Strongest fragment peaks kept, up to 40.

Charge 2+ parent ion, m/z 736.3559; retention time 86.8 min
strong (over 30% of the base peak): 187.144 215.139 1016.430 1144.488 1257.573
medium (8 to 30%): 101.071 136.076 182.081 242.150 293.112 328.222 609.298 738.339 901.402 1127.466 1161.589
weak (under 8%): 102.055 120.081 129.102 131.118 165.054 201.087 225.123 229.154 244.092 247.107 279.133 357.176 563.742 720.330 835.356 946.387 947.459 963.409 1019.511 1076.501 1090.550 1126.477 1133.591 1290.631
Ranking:
1. TLLQDYERAAEY (0.99)
Modifications: none | Chemical formula: C65H98N16O23 | Calculated monoisotopic mass: 1470.6991 Da | Explained intensity: 88% | Backbone bonds with an ion: 10 of 11 | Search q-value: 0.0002 | From protein: G-protein-signaling modulator 1 (GPSM1, Q86YR5) | Protein positions: 300-311 | Protein's organism: Homo sapiens | Observed mass: 1470.697 Da
Fragment annotation:
101.07,imm(Q)
102.06,imm(E)
136.08,imm(Y)
182.08,y1
187.14,a2
201.09,internal AE
215.14,b2
242.15,internal LQ
244.09,internal QD
293.11,y2-H2O
328.22,b3
357.18,internal LQD
563.74,y9-H2O++
609.30,y5
720.33,y6-H2O
738.34,y6
901.40,y7
1016.43,y8
1019.51,b8
1090.55,b9
1126.48,y9-H2O
1127.47,y9-NH3
1133.59,a10
1144.49,y9
1161.59,b10
1257.57,y10
1290.63,b11

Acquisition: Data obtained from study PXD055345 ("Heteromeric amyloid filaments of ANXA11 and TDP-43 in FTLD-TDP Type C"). The sample was taken from Homo sapiens. Recorded for this sample: material: prefrontal cortex, sarkosyl-insoluble filament extract; clinical group: FTLD-TDP type C; extract: sarkosyl-insoluble, chymotrypsin digest; fraction: 2. The protease used was chymotrypsin. Spectra from Q Exactive Plus, fragmentation method HCD.